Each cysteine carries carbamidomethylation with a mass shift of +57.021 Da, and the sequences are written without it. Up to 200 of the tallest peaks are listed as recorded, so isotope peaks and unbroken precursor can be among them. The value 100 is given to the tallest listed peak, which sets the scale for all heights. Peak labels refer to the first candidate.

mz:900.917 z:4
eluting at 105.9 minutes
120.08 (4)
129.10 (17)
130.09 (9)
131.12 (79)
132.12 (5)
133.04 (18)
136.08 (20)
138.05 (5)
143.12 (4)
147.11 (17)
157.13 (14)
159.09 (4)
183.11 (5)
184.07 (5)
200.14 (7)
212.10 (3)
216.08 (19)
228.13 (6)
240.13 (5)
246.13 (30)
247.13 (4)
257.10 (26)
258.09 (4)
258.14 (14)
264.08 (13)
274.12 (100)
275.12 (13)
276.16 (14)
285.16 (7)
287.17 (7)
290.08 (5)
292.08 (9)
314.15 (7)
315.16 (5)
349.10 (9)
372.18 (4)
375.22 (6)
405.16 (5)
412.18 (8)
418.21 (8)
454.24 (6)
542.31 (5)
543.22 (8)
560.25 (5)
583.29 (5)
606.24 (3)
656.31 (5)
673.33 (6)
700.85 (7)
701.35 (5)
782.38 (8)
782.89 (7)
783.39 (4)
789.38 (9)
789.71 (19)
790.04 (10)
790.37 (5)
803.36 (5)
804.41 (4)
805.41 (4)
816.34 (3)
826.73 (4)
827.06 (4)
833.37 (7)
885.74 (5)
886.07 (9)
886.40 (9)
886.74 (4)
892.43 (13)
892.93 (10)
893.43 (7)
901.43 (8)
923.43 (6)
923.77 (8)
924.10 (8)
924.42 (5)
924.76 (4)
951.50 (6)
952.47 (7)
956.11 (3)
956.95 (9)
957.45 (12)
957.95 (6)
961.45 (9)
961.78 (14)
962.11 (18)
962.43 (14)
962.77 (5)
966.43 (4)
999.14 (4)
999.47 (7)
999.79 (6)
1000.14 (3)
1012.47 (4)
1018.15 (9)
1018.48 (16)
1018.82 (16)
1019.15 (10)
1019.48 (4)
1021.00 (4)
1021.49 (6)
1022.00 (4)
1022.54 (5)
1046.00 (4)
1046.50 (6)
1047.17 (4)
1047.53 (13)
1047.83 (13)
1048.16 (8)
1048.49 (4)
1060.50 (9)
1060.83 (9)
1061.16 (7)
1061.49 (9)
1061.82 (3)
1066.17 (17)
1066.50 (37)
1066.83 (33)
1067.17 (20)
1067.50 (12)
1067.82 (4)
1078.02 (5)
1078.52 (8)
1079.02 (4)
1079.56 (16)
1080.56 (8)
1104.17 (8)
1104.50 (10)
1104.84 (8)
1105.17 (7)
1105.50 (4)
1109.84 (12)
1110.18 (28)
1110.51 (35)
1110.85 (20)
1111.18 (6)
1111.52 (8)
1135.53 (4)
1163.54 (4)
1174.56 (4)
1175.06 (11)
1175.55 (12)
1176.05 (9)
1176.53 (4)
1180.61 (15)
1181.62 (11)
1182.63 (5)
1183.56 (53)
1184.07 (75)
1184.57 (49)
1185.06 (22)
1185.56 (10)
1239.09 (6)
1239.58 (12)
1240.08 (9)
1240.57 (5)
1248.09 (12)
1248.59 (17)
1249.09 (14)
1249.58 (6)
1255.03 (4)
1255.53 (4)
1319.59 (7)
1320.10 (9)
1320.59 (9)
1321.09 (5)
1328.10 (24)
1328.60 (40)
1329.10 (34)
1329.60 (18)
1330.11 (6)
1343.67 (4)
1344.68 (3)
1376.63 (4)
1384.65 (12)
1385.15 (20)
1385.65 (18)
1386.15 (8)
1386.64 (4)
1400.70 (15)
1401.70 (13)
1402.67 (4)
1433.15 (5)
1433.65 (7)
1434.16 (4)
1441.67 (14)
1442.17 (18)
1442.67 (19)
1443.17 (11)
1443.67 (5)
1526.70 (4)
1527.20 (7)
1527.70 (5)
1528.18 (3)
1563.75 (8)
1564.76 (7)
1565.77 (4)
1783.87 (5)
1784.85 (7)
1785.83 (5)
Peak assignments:
* 147.11 = y1+
* 276.16 = y2+
* 375.22 = y3+
* 951.50 = y7+
* 1022.54 = y8+
* 1079.56 = y9+
* 1180.61 = y10+
* 1343.67 = y11+
* 1400.70 = y12+
* 700.85 = y12++
* 1563.75 = y13+
* 782.38 = y13++
* 1783.87 = y15+
* 892.43 = y15++
* 956.95 = y16++
* 1021.00 = y17++
* 1078.02 = y18++
* 1183.56 = y20++
* 789.38 = y20+++
* 1248.09 = y21++
* 1328.10 = y22++
* 885.74 = y22+++
* 1384.65 = y23++
* 923.43 = y23+++
* 1441.67 = y24++
* 961.45 = y24+++
* 999.14 = y25+++
* 1526.70 = y26++
* 1018.15 = y26+++
* 1047.17 = y27+++
* 1066.17 = y28+++
* 1109.84 = y29+++
* 274.12 = b2+
* 405.16 = b3+
* 606.24 = b6+
* 833.37 = b8+
* 129.10 = y1-H2O+
* 130.09 = y1-NH3+
* 258.14 = y2-H2O+
* 1012.47 = y17-NH3++
* 1174.56 = y20-H2O++
* 1175.06 = y20-NH3++
* 1239.09 = y21-H2O++
* 1239.58 = y21-NH3++
* 1319.59 = y22-NH3++
* 1433.15 = y24-NH3++
* 816.34 = b8-NH3+
* 246.13 = a2+
* 200.14 = internal LN-CO
* 212.10 = internal PN
* 228.13 = internal LN
* 264.08 = internal CM-CO
* 285.16 = internal GLN
* 290.08 = internal CE
* 292.08 = internal CM
* 349.10 = internal CMG
* 454.24 = internal PNNK
* 583.29 = internal PNNKE
* 120.08 = F immonium
* 133.04 = C(cam) immonium
* 136.08 = Y immonium
* 247.13 = a2+ 13C
* 275.12 = b2+ 13C
* 701.35 = y12++ 13C
* 782.89 = y13++ 13C
* 783.39 = y13++ 13C2
* 789.71 = y20+++ 13C
* 790.04 = y20+++ 13C2
* 790.37 = y20+++ 13C3
* 886.07 = y22+++ 13C
* 886.40 = y22+++ 13C2
* 886.74 = y22+++ 13C3
* 892.93 = y15++ 13C
* 893.43 = y15++ 13C2
* 923.77 = y23+++ 13C
* 924.10 = y23+++ 13C2
* 957.45 = y16++ 13C
* 957.95 = y16++ 13C2
* 961.78 = y24+++ 13C
* 962.11 = y24+++ 13C2
* 999.47 = y25+++ 13C
* 1018.48 = y26+++ 13C
* 1018.82 = y26+++ 13C2
* 1019.15 = y26+++ 13C3
* 1066.50 = y28+++ 13C
* 1066.83 = y28+++ 13C2
* 1067.17 = y28+++ 13C3
* 1078.52 = y18++ 13C
* 1079.02 = y18++ 13C2
* 1080.56 = y9+ 13C
* 1110.18 = y29+++ 13C
* 1110.51 = y29+++ 13C2
* 1110.85 = y29+++ 13C3
* 1181.62 = y10+ 13C
* 1182.63 = y10+ 13C2
* 1184.07 = y20++ 13C
* 1184.57 = y20++ 13C2
* 1185.06 = y20++ 13C3
* 1240.08 = y21-NH3++ 13C
* 1240.57 = y21-NH3++ 13C2
* 1248.59 = y21++ 13C
* 1249.09 = y21++ 13C2
* 1320.10 = y22-NH3++ 13C
* 1320.59 = y22-NH3++ 13C2
* 1321.09 = y22-NH3++ 13C3
* 1328.60 = y22++ 13C
* 1329.10 = y22++ 13C2
* 1329.60 = y22++ 13C3
* 1344.68 = y11+ 13C
* 1385.15 = y23++ 13C
* 1385.65 = y23++ 13C2
* 1386.15 = y23++ 13C3
* 1401.70 = y12+ 13C
* 1433.65 = y24-NH3++ 13C
* 1434.16 = y24-NH3++ 13C2
* 1442.17 = y24++ 13C
* 1442.67 = y24++ 13C2
* 1443.17 = y24++ 13C3
* 1527.20 = y26++ 13C
* 1527.70 = y26++ 13C2
* 1528.18 = y26++ 13C3
* 1564.76 = y13+ 13C
* 1565.77 = y13+ 13C2
Plausible peptides:
* LCMGSGLNLCEPNNKEGYYGYTGAFRCLVEK (99%)
Chemical formula: C155H238N42O49S4; Bond coverage: 24 of 30; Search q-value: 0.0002; Protein's organism: Homo sapiens; Measured neutral mass: 3599.639 Da

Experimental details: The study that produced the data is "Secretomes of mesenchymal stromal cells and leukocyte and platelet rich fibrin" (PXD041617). The biological source of the sample is Homo sapiens. The sample: material: L-PRF conditioned medium; extract: conditioned medium, 3 kDa ultrafiltration. Proteolysis was carried out with trypsin. Spectra were acquired by HCD fragmentation; the instrument was LTQ Orbitrap Elite.